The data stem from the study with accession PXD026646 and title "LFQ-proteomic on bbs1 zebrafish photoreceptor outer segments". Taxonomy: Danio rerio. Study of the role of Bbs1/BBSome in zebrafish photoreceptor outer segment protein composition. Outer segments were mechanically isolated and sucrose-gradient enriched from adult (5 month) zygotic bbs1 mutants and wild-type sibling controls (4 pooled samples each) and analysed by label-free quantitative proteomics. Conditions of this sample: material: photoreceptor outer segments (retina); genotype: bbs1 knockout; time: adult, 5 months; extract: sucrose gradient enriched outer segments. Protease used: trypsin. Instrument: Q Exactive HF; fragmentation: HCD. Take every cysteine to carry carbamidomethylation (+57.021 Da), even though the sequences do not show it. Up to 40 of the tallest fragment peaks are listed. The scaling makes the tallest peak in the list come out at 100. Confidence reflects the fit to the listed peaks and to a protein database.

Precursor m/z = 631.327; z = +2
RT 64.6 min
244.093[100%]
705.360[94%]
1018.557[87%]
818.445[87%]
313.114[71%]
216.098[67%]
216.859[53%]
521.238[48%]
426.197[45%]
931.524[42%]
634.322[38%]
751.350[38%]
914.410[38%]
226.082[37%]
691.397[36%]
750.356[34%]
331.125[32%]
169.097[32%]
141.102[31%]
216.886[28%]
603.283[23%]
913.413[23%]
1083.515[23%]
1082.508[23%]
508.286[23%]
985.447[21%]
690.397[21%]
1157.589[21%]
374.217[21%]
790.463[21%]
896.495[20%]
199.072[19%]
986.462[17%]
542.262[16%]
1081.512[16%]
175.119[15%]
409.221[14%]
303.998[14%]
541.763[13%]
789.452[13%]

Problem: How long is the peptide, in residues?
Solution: Length: 11 residues.

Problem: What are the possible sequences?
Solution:
- NESLIAINMEK [99%]

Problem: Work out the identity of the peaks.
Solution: 216.10 a2; 226.08 b2-H2O; 244.09 b2; 313.11 b3-H2O; 331.13 b3; 426.20 b4-H2O; 521.24 y4; 634.32 y5; 705.36 y6; 818.45 y7; 931.52 y8; 1018.56 y9

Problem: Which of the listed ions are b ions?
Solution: b2 and b3.